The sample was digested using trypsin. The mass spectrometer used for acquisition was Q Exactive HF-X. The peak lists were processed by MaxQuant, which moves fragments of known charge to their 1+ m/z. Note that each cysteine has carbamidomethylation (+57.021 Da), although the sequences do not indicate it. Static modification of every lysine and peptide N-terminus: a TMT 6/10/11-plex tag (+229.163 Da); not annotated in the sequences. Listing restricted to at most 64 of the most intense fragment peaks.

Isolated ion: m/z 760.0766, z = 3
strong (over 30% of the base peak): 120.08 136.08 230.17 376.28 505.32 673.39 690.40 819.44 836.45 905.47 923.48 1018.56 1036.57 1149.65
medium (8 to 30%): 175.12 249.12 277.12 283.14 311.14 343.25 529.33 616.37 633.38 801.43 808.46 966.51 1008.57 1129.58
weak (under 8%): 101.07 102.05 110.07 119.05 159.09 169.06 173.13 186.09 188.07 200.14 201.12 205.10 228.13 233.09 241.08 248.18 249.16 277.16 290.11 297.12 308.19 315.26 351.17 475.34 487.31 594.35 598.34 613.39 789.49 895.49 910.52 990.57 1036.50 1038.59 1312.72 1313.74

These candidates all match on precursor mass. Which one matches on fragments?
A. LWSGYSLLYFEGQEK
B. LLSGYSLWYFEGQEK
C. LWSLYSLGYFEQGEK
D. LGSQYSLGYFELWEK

Which one? A, LWSGYSLLYFEGQEK. Looking at matched b and y ions, we get 16 for A, 10 for B, 11 for C and 4 for D.

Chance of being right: 99%
Annotated peaks: 101.07 Q immonium, 102.05 E immonium, 120.08 F immonium, 136.08 Y immonium, 159.09 W immonium, 173.13 int. SL-CO, 186.09 int. GQ, 201.12 int. SL, 230.17 tag ion, 249.12 int. FE-CO, 249.16 int. LY-CO, 277.12 int. FE, 277.16 int. LY, 283.14 int. YF-CO, 308.19 y3-H2O++, 311.14 int. YF, 315.26 a1+, 343.25 b1+, 376.28 y1+, 487.31 y2-H2O+, 505.32 y2+, 529.33 b2+, 616.37 b3+, 633.38 y3+, 673.39 b4+, 690.40 y4+, 801.43 y5-H2O+, 808.46 a5+, 819.44 y5+, 836.45 b5+, 895.49 a6+, 905.47 b6-H2O+, 923.48 b6+, 966.51 y6+, 1008.57 a7+, 1018.56 b7-H2O+, 1036.57 b7+, 1129.58 y7+, 1149.65 b8+, 1312.72 b9+, 1313.74 b9+ isotope